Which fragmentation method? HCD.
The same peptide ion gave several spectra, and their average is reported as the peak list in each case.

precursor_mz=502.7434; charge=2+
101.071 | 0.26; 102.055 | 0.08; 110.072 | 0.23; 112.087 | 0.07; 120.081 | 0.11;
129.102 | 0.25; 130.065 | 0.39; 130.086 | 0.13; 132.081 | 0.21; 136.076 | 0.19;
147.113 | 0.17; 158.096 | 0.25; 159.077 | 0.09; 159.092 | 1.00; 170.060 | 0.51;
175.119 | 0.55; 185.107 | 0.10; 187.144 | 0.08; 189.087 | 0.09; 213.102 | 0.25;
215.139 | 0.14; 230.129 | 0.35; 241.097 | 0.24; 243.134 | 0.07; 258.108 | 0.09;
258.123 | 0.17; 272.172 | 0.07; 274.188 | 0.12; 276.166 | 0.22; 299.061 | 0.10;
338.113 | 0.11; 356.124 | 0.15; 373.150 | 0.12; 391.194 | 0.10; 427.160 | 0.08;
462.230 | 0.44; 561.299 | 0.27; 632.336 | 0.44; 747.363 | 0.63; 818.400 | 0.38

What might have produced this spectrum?
WADAVASER
Chance of being right: 99%
Other candidates: none in contention

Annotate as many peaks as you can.
* 102.06 = immonium E
* 112.09 = immonium R-17
* 159.08 = internal-AS
* 159.09 = immonium W
* 175.12 = y(1)
* 230.13 = a(2)
* 258.11 = internal-ADA
* 258.12 = b(2)
* 373.15 = b(3)
* 391.19 = y(3)
* 462.23 = y(4)
* 561.30 = y(5)
* 632.34 = y(6)
* 747.36 = y(7)
* 818.40 = y(8)

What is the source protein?
Endonuclease V (nfi, P68739), residues 204 to 212.

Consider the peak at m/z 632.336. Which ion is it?
Ion: y(6). m/z: 632.336. Corresponds to the last 6 residues (AVASER), charge 1+.

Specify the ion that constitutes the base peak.
That's immonium W at m/z 159.092, in other words the immonium ion of tryptophan.